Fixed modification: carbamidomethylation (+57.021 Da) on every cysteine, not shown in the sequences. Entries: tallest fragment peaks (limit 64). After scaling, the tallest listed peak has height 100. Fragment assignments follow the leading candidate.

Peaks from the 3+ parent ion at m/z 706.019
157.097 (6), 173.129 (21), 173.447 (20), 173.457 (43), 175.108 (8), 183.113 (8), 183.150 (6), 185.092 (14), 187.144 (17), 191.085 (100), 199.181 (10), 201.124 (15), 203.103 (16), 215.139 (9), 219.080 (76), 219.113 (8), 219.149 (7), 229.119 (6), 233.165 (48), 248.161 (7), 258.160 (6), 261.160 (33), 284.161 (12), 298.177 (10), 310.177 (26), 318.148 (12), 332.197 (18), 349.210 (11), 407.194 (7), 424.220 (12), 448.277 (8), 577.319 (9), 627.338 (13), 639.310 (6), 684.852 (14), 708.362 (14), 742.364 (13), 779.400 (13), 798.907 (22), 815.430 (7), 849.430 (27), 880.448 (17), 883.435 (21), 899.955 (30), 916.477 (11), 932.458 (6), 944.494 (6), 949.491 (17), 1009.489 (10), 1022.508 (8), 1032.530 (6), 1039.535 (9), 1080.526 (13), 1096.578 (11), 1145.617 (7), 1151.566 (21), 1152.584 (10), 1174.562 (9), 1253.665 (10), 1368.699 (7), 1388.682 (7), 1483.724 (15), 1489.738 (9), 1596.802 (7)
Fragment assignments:
310.177,y2 +YK
424.220,y3 +N
639.310,y5 +SQ
883.435,y7 +PF
1039.535,y8 +R
1253.665,y10 +TL
627.338,y10^2
1368.699,y11 +D
684.852,y11^2
1483.724,y12 +D
742.364,y12^2
1596.802,y13 +L
798.907,y13^2
849.430,y14^2 +T
899.955,y15^2 +T
949.491,y16^2 +V
219.080,b2 +SM
318.148,b3 +V
407.194,y3-NH3
1022.508,y8-NH3
191.085,a2
173.129,VT-CO internal
175.108,TT-CO internal
183.113,VT-H2O internal
185.092,TT-H2O internal
187.144,TL-CO internal
201.124,VT internal
203.103,TT internal
215.139,TL internal
229.119,LD internal
First choice: SMVTTLDDTLRPFSQNYK
Match confidence: 0.99
Runners-up: none
PTMs: none; Chemical formula: C92H146N24O31S; Calculated monoisotopic mass: 2115.0307 Da; Backbone bonds with an ion: 12 of 17; Species: Fusobacterium nucleatum; Measured neutral mass: 2115.035 Da; Termini: one end was not made by the enzyme

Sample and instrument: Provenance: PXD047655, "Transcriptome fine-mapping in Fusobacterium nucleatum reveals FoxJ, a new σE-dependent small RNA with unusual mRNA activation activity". Organism of origin: Fusobacterium nucleatum subsp. nucleatum ATCC 23726. Recorded for this sample: strain: ATCC 23726; material: cells; genome: NZ_CP028109.1. The digest was prepared with trypsin. MS/MS on Orbitrap Fusion, fragmentation by HCD.